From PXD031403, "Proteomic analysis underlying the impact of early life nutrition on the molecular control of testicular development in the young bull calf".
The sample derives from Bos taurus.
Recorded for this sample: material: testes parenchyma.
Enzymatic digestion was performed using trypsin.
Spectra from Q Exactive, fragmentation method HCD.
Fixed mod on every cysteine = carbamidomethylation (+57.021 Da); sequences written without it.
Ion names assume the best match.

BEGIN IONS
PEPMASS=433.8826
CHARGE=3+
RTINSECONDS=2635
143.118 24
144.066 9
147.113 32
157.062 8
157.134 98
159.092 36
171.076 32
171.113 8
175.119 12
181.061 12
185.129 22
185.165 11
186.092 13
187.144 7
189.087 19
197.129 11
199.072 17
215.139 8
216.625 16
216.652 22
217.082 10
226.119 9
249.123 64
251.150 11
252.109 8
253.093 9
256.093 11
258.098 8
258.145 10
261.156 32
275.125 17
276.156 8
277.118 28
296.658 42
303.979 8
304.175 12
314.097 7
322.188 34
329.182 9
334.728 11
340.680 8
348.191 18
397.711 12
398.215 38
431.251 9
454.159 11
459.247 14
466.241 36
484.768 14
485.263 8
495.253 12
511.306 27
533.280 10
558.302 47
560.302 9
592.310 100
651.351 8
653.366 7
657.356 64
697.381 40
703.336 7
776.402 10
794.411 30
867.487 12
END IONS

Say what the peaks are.
* 147.113 = y1
* 159.092 = immonium W
* 189.087 = a2
* 199.072 = b2-18
* 217.082 = b2
* 261.156 = y2
* 314.097 = b3-18
* 340.680 = y5-17^2+
* 398.215 = y3
* 484.768 = y8^2+
* 511.306 = y4
* 533.280 = y9-18^2+
* 697.381 = y5
* 867.487 = y7

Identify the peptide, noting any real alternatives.
ESDTGLWLHNK
Posterior probability: 99%

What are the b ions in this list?
b2.

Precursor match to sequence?
Referenced to the computed m/z of 433.8824, the error is +0.4 ppm.

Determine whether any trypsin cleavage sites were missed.
No missed sites.